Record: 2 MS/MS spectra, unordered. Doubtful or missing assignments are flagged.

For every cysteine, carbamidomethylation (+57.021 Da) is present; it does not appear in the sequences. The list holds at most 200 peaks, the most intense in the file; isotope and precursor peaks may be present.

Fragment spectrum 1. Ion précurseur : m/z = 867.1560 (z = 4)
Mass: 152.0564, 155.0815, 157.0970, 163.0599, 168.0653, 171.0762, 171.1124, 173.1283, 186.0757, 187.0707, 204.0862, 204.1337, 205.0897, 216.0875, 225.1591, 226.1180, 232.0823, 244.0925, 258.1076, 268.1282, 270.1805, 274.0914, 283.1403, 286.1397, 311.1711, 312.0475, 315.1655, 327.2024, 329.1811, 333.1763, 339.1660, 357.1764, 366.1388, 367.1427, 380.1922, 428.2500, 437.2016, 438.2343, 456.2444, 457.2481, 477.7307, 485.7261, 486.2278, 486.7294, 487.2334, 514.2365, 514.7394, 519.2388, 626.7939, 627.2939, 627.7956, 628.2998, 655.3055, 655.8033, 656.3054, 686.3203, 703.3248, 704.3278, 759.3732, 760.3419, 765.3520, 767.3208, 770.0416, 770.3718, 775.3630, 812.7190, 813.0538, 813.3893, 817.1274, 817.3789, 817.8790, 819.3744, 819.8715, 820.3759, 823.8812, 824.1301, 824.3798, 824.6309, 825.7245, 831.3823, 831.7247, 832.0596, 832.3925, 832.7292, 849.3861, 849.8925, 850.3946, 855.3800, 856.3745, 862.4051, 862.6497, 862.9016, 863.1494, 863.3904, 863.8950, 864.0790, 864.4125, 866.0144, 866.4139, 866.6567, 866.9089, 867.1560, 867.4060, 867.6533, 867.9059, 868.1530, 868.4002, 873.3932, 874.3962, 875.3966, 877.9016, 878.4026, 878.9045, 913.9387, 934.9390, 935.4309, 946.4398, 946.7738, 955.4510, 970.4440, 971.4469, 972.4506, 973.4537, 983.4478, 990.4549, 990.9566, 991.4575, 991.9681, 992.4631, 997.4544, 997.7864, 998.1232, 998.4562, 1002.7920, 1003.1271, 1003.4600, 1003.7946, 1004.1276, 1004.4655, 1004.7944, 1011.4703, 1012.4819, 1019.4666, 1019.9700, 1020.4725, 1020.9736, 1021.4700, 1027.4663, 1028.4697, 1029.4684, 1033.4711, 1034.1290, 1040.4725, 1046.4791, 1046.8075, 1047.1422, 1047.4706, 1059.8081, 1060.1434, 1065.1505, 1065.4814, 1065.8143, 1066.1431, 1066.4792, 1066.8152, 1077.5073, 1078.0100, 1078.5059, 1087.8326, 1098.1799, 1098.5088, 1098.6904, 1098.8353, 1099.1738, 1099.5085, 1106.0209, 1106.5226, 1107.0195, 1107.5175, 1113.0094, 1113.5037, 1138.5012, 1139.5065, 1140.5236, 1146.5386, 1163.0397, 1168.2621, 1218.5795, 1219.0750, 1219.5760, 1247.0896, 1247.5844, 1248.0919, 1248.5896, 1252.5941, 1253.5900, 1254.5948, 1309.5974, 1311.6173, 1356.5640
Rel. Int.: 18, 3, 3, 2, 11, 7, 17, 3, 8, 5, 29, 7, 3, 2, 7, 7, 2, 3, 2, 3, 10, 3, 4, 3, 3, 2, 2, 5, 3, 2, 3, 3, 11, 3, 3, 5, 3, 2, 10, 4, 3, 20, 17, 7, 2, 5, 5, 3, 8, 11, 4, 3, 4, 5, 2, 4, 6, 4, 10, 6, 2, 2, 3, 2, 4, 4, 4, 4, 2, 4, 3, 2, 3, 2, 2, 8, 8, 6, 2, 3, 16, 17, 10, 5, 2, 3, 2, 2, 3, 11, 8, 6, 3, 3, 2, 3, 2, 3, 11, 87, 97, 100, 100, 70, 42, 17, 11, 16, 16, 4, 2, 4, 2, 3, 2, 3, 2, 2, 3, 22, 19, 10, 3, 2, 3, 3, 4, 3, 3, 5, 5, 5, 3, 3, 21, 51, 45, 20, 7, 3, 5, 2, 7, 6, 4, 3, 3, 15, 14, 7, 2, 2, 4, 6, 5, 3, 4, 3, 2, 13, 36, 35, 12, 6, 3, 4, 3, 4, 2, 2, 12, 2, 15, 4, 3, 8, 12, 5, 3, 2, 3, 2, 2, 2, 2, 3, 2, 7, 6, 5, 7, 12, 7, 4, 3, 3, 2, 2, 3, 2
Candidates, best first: none found

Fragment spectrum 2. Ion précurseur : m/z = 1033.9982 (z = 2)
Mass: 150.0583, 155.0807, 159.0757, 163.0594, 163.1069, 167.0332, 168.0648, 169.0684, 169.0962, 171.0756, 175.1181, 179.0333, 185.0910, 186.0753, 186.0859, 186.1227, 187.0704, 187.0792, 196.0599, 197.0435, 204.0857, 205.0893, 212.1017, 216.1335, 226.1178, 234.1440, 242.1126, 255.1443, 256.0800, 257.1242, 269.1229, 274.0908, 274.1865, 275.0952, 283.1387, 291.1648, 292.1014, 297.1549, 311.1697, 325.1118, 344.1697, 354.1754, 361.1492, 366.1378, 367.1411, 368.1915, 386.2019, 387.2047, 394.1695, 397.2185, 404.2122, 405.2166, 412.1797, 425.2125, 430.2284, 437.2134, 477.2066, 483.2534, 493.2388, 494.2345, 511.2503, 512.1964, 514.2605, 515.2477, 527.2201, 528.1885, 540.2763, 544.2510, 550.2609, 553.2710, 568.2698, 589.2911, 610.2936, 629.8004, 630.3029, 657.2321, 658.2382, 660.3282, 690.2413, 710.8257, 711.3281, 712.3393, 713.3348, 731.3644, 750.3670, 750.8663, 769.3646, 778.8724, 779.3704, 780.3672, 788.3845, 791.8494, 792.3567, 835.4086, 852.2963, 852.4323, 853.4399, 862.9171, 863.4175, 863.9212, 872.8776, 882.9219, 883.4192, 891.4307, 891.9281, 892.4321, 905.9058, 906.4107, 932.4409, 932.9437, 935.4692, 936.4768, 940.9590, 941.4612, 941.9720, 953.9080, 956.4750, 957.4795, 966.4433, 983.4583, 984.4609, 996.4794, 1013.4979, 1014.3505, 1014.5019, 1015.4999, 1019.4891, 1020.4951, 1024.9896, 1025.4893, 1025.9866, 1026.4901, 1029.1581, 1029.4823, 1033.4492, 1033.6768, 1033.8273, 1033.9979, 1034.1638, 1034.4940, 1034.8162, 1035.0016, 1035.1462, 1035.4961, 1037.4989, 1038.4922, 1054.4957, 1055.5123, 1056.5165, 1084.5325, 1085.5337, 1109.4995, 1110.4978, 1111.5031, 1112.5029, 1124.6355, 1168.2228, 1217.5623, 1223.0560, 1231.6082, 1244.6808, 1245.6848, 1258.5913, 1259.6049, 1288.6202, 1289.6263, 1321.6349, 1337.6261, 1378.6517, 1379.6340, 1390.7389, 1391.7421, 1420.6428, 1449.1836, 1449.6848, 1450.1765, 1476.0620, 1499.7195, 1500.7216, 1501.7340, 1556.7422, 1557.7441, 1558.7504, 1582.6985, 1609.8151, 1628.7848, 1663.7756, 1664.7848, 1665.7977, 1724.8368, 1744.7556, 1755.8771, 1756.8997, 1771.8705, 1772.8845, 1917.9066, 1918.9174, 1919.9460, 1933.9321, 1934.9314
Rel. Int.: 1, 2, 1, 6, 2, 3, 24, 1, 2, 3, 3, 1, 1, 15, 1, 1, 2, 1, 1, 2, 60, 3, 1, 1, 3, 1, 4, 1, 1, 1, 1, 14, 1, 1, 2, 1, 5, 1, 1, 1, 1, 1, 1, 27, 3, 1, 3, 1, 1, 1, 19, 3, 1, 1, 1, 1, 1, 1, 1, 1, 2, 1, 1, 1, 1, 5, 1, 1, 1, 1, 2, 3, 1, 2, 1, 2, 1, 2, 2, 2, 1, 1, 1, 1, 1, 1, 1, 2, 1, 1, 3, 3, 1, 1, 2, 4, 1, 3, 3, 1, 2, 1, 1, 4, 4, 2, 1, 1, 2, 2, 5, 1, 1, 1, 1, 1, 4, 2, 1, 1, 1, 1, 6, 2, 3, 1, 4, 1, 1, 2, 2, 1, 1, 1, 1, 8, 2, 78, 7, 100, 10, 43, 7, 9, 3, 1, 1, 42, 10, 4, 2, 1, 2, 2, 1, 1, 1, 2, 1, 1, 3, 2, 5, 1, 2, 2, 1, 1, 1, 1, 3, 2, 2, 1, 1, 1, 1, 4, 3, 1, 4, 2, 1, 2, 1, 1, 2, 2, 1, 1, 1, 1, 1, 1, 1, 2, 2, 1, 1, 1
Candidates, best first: no peptide assigned

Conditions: The enzyme used for digestion was trypsin. The fragmentation method was HCD.